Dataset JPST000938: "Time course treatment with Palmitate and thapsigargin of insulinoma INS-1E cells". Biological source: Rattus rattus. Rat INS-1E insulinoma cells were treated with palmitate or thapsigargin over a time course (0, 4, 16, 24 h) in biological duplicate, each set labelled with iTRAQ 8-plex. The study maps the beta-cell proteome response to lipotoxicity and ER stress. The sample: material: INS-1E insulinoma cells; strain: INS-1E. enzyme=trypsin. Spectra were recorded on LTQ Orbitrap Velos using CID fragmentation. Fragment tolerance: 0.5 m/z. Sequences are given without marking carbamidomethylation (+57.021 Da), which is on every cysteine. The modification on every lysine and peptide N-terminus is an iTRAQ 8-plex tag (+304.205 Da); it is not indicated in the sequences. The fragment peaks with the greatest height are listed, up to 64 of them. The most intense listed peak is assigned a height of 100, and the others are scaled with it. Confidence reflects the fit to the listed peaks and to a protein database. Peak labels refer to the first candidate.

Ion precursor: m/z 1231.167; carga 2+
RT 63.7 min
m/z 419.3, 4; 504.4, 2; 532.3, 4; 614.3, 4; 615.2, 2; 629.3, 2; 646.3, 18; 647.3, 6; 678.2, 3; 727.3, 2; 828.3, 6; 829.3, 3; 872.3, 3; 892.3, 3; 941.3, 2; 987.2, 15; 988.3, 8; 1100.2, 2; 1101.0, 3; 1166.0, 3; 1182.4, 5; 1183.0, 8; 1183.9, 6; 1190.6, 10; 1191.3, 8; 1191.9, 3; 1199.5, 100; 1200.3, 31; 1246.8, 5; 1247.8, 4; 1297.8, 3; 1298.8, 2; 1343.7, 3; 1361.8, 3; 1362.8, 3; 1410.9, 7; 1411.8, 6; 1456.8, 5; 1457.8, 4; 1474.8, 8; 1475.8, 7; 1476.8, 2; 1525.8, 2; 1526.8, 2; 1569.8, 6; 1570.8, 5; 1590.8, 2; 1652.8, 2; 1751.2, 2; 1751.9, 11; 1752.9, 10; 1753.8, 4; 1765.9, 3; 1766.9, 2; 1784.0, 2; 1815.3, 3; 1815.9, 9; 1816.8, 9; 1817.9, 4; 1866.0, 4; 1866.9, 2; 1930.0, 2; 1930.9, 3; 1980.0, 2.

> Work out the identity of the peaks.
ion	m/z
b1+	419.3
a2+	504.4
b2+	532.3
b3-NH3+	629.3
b3+	646.3
b3+ 13C	647.3
y6+	678.2
y11+	1246.8
y11+ 13C	1247.8
b9+	1343.7
y12+	1361.8
y12+ 13C	1362.8
y13+	1474.8
y13+ 13C	1475.8
b11+	1569.8
b11+ 13C	1570.8
b12-H2O+	1652.8
b13-H2O+	1765.9
b13+	1784.0
y16+	1815.9
y16+ 13C	1816.8
y17+	1930.0
y17+ 13C	1930.9

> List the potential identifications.
NLNPEDIDQLITISGM(+15.99)VIR
P(correct): 99%
Other candidates: none close